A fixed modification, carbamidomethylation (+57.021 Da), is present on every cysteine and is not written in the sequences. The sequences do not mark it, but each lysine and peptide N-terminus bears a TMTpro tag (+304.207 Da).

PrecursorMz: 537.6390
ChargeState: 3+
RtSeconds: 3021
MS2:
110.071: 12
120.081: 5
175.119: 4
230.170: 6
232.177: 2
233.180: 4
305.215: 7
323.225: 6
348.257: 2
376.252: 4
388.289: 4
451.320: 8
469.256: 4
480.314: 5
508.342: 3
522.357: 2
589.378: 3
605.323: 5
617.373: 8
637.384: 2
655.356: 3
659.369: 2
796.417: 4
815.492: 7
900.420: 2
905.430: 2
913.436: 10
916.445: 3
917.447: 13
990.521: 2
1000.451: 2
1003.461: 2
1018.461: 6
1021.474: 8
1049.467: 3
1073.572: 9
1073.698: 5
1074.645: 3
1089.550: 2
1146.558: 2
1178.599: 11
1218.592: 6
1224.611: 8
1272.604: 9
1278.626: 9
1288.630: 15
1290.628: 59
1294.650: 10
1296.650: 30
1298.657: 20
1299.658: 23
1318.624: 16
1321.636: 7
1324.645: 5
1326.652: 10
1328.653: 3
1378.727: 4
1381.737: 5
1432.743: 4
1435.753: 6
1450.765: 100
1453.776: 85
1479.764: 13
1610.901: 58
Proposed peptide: not identified
Precursor neutral mass: 1609.895 Da

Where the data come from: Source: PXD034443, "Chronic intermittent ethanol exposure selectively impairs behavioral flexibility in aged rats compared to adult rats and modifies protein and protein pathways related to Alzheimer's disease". Source species: Rattus norvegicus. Recorded for this sample: material: hippocampus; time: aged (70 weeks old at start); tmt mix: ethanol gavage and water gavage rats; fraction: 4. The peptides result from digestion with trypsin. Tandem mass spectra were obtained on Q Exactive HF.